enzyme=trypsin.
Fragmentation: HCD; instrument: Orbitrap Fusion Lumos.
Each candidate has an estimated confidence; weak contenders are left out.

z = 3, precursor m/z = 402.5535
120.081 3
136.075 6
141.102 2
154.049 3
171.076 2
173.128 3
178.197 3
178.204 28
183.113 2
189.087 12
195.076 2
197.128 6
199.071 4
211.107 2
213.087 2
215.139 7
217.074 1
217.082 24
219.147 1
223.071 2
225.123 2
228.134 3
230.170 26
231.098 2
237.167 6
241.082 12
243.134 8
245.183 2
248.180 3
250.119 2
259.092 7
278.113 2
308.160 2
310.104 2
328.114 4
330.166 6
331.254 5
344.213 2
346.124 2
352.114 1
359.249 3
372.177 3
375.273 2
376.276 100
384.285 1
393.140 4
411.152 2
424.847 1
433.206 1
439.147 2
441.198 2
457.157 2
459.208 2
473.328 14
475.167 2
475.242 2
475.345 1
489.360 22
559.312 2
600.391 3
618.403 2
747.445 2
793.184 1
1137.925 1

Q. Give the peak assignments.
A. 376.276 (y1 +K(+229.16)), 489.360 (y2 +L), 245.183 (y2^2+), 618.403 (y3 +E), 747.445 (y4 +E), 217.082 (b2 +SE), 330.166 (b3 +L), 459.208 (b4 +E), 359.249 (y1-NH3), 600.391 (y3-H2O), 199.071 (b2-H2O), 441.198 (b4-H2O), 189.087 (a2), 215.139 (int(EL-CO)), 225.123 (int(EL-H2O)), 231.098 (int(EE-CO)), 241.082 (int(EE-H2O)), 243.134 (int(EL)), 259.092 (int(EE)), 372.177 (int(ELE)), 230.170 (whole tag)

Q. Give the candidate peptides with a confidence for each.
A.
#1 SELEEELK(+229.16), 98%

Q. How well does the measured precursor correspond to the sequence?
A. The computed m/z is 402.5536; the error is therefore -0.3 ppm.

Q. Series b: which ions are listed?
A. b2, b3 and b4.

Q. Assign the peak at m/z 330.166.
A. m/z 330.166 is b3: the first 3 residues (SEL), charge 1+.